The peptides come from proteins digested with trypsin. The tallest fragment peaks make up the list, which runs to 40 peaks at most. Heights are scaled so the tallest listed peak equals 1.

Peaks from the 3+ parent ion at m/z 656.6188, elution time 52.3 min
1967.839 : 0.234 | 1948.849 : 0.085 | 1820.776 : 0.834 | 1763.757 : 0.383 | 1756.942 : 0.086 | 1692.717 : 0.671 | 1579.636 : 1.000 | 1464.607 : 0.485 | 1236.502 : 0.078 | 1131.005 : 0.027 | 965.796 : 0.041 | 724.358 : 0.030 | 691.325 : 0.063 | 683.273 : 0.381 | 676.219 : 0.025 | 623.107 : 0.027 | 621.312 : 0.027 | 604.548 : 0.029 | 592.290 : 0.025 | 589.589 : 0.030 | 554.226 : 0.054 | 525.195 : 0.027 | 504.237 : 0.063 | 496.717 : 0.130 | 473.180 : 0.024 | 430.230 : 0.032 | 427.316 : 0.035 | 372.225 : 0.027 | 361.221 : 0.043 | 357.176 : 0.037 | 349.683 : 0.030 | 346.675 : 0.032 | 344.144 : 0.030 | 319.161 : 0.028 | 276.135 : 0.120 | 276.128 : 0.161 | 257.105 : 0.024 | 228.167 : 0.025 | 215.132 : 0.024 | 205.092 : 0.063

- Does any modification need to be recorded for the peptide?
  Yes; carbamidomethylation on C12.

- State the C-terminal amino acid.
  R, that is, arginine.

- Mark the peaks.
  b_3 276.14, internal DVE 344.14, internal GALD 357.18, y_7²⁺ 496.72, b_5 504.24, y_8²⁺ 554.23, y_10²⁺ 683.27, y_5 691.33, y_9 1236.50, y_11 1464.61, y_12 1579.64, y_13 1692.72, y_14 1763.76, y_15 1820.78, parent 1967.84

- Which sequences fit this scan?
  FGALDVEEDWDC(+57.02)EARR
Estimated probability: 99%

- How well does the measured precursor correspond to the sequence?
  The error is -6.8 ppm, given a calculated m/z of 656.6233.